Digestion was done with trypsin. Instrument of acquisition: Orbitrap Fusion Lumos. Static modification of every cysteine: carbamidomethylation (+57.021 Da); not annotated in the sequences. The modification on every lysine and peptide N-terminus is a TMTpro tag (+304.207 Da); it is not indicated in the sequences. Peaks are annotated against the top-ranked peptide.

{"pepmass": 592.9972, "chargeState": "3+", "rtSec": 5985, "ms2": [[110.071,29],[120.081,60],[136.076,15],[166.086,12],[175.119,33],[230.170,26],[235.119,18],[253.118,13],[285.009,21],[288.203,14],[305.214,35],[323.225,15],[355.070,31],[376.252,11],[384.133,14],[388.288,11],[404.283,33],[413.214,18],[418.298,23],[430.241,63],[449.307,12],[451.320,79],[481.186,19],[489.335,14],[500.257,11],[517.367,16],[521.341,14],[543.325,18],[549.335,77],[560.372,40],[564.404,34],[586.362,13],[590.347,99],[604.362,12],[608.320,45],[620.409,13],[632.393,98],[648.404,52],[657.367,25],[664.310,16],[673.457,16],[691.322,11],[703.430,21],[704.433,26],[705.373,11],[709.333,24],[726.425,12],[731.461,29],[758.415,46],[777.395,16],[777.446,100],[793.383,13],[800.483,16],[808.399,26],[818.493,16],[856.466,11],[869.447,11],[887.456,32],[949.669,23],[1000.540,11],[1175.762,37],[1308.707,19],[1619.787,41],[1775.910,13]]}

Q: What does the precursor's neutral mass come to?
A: The value is 1775.970 Da, the product of (m/z − 1.00728) and 3.

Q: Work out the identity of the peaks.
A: y1 (175.119) | y4 (430.241) | y5 (543.325) | y6 (657.367) | y7 (758.415) | y8 (887.456) | y9 (1000.540) | b2 (549.335) | b3 (648.404) | b4 (777.446) | y4-NH3 (413.214) | y8-H2O (869.447) | a2 (521.341) | a3 (620.409) | immonium F (120.081) | cleaved tag (305.214)

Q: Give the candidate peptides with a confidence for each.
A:
* PFVELETNLPASR, very strong